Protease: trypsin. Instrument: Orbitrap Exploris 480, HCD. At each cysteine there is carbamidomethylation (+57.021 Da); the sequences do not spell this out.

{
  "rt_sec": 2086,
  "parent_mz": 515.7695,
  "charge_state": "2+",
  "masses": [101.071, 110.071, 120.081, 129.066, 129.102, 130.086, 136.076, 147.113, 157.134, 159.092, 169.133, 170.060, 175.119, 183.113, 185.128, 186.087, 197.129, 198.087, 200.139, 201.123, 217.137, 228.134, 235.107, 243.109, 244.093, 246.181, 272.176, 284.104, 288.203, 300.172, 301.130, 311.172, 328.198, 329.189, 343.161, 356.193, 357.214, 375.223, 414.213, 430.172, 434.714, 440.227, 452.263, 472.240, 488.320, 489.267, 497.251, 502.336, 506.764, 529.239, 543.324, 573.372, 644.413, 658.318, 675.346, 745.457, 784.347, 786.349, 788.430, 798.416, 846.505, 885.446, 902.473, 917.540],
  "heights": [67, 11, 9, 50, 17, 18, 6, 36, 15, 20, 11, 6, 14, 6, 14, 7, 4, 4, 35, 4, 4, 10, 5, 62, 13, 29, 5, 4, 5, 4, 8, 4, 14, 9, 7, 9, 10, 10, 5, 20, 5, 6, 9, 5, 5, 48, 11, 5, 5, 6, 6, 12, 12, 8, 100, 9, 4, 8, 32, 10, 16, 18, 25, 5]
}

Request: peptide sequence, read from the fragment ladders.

A precursor at m/z 515.7695 with charge 2+ means a neutral mass of 1029.524 Da.

In the y series, reading runs from the C-terminus and begins at water plus a proton (19.018):
y1 147.113: +128.095 = K
y2 246.181: +99.068 = V
y3 375.223: +129.042 = E
y4 489.267: +114.044 = N
y5 675.346: +186.079 = W
y6 788.430: +113.084 = L/I
y7 902.473: +114.043 = N
From the last y ion to the whole peptide (MH+): 128.06 = a gap that could be Q, or A + G

b ions in order from the N-terminus, measured from a proton (1.007):
b 129.066: +128.059 = a gap that could be Q, or A + G
b 243.109: +114.043 = N
b 356.193: +113.084 = L/I

These singly charged ions give only part of the sequence: [128.059 Da]NLWNEVK. Each L may be isoleucine.

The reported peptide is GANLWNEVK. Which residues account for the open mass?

GA weighs 128.059, for the gap of 128.059.
Total: 1029.524 Da calculated, 1029.524 Da from the precursor.

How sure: 99%
Matched peaks:
y5: 675.346
a2: 101.071
b3: 243.109
b2: 129.066
y4: 489.267
y1: 147.113
int NL-CO: 200.139
y6: 788.430
y2: 246.181
y7: 902.473
int WNE: 430.172
immonium W: 159.092
y1-NH3: 130.086
y7-NH3: 885.446
y1-H2O: 129.102
a4: 328.198
int NE: 244.093
y3-H2O: 357.214
int NL: 228.134
y3: 375.223
b4: 356.193
y5-NH3: 658.318
int WN: 301.130
int NEV: 343.161
int AN: 186.087
int WNEV: 529.239
p-H2O²⁺: 506.764
y4-NH3: 472.240
int NLW: 414.213
int LW-CO: 272.176
int LW: 300.172